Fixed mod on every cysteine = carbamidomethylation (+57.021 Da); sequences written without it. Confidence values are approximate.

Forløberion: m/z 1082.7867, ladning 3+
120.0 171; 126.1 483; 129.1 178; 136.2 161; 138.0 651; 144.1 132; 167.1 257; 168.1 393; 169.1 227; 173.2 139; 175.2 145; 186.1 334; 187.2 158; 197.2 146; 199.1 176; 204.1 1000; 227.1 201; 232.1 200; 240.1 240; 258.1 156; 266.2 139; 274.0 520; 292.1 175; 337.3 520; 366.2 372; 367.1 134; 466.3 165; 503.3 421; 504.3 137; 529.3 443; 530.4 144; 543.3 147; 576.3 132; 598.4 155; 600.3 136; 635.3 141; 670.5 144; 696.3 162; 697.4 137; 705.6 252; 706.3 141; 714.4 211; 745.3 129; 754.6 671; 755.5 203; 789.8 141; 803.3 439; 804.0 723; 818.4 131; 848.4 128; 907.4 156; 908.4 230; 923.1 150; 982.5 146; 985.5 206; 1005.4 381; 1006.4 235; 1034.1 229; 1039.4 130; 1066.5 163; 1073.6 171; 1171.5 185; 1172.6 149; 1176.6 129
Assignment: AWASSWESEAAPEPAAPPAAPS[+79.9663]PPDS[+79.9663]PAEGR
Posterior probability: 0.99
Competing matches: none in contention
Calculated monoisotopic mass: 3245.3380 Da
Bond coverage: 12 of 30
Source protein: Dapper homolog 3 (DACT3, Q96B18)
Residues the ladder does not order: A1-W2, A3-E7, S8-A11, P12-E13, P14-A16, P17-A20, P21-S22, P24-D25, P27-E29
Marked peaks:
175.2	y1+
232.1	y2+
240.1	b2-H2O+
258.1	b2+
503.3	b5+ or y9++
529.3	y5+
530.4	y5+ 13C
598.4	y6-H3PO4+
635.3	y11++
696.3	y6+
789.8	y16-H3PO4++
803.3	y15++
818.4	b7+
907.4	y9-H3PO4+
908.4	y8+
923.1	y18++
1005.4	y9+
1006.4	y9+ 13C
1171.5	y23++ or y11-H3PO4+
1176.6	b11+

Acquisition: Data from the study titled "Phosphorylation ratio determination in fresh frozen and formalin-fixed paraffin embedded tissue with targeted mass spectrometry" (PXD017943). The sample under study is from Homo sapiens. Conditions of this sample: material: fresh frozen brain tissue; clinical group: normal brain. Source instrument: Orbitrap Fusion Lumos. Expect fragment mass errors of up to 0.5 m/z.